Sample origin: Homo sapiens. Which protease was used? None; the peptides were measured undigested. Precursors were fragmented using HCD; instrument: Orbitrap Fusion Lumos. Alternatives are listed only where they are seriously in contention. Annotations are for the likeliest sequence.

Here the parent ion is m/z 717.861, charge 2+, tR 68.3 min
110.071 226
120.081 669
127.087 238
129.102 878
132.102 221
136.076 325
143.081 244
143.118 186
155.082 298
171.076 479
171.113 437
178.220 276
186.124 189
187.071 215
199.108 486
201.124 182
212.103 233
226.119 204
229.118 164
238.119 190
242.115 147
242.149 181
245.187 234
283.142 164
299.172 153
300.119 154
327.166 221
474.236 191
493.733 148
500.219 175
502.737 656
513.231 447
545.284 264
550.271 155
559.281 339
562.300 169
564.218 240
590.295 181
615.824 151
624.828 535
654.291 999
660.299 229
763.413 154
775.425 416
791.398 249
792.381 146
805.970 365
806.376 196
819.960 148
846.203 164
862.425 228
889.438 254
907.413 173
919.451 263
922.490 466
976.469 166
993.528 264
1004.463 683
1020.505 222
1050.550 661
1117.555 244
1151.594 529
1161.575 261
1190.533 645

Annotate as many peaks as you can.
132.10 (y(1)), 245.19 (y(2)), 775.43 (y(7)), 922.49 (y(8)), 993.53 (y(9)), 1050.55 (y(10)), 1151.59 (y(11)), 624.83 (y(12)^2), 187.07 (b(2)), 513.23 (b(6)), 660.30 (b(7)), 1190.53 (b(12)), 615.82 (y(12)-H2O^2), 327.17 (internal PTGA), 474.24 (internal PTGAF), 120.08 (Imm-F)

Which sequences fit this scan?
ADPTGAFGKETDLL - confident, 99%

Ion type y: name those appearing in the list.
y1, y2, y7, y8, y9, y10, y11 and y12.

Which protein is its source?
Peroxiredoxin-5, mitochondrial (PRDX5, P30044), residues 151 to 164.

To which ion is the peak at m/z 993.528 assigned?
m/z: 993.528 | Ion: y(9) | Description: the last 9 residues (AFGKETDLL), charge 1+

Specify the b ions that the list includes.
b2, b6, b7 and b12.